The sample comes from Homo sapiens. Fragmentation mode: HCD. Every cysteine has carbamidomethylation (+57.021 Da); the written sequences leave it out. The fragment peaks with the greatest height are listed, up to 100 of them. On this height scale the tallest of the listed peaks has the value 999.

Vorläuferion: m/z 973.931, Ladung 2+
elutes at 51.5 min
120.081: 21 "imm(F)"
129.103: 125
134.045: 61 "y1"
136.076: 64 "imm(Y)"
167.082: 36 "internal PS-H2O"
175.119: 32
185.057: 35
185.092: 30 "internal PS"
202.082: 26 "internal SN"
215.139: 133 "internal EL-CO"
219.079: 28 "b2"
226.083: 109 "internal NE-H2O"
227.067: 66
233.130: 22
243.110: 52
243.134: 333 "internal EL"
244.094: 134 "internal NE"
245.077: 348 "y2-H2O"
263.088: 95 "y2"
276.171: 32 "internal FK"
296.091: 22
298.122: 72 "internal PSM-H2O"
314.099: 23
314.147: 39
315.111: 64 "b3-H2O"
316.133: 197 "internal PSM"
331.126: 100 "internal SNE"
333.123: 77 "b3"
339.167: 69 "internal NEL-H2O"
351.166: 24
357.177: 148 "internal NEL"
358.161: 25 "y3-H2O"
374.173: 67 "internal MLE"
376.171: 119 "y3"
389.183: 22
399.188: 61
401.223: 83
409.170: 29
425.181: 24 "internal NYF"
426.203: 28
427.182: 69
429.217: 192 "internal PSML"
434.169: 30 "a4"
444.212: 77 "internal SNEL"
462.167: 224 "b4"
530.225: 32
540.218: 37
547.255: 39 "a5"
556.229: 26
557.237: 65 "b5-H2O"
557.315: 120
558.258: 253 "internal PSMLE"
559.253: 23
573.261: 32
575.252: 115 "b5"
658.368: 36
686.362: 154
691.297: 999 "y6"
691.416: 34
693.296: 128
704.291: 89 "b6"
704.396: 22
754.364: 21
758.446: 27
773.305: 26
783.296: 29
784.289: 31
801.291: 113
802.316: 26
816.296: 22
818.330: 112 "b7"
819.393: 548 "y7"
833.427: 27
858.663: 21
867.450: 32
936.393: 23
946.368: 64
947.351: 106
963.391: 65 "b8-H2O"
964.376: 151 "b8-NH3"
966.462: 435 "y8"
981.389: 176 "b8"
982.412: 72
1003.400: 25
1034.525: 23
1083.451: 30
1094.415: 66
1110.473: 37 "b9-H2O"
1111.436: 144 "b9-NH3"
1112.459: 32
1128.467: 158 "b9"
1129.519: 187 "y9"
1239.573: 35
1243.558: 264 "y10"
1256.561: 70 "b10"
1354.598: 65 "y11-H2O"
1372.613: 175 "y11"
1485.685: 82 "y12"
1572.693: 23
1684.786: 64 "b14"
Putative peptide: MSNELENYFKPSMLED
Confidence in the match: firm
Modifications: none
Explained intensity: 76%
Backbone bonds with an ion: 12 of 15